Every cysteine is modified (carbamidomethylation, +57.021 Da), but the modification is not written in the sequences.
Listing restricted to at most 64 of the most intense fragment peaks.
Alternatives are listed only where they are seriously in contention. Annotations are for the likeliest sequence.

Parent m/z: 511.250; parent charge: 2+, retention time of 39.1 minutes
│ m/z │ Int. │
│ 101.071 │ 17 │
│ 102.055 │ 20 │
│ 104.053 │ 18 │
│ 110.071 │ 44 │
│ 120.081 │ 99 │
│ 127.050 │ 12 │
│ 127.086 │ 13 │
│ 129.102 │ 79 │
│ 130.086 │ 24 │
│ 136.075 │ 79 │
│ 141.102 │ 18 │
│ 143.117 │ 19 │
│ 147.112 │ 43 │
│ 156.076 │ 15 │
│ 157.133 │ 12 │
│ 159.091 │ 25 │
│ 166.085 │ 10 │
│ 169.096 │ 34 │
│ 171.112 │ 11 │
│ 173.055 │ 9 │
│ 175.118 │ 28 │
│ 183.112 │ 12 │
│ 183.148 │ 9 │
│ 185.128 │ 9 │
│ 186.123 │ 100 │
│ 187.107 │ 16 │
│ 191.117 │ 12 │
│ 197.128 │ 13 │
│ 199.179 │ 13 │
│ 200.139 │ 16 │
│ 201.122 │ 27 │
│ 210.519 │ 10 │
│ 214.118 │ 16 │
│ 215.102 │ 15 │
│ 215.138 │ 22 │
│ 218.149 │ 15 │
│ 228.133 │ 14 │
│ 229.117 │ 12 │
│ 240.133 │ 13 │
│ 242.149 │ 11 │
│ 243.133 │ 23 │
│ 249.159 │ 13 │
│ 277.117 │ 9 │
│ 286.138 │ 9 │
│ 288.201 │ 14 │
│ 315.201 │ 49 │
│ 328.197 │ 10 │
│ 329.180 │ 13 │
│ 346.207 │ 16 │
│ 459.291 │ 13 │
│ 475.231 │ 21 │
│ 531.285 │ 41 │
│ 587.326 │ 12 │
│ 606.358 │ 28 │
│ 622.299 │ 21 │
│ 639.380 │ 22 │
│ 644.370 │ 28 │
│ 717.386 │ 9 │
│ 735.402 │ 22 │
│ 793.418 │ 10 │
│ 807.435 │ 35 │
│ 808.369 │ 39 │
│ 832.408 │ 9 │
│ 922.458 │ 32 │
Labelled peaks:
ion	m/z
imm(F)	120.081
y1-H2O	129.102
y1-NH3	130.086
y1	147.112
imm(W)	159.091
a2	186.123
y2-H2O	200.139
y2-NH3	201.122
b2	214.118
y2	218.149
y3	315.201
y4	475.231
y5	622.299
Assignment: NVWFCPAK
ID confidence: 0.99
Modified residues: only the fixed ones; Formula: C48H68N12O11S; Theoretical neutral mass: 1020.4851 Da; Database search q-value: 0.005; Order taken from the database: N1-V2

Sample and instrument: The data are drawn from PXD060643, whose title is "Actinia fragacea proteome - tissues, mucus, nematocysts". The material is from Actinia fragacea. Sample details: extract: SDT buffer protein extract, trypsin digest. Digestion protease: trypsin. Mass spectrometer: Q Exactive HF. Fragmentation method: HCD.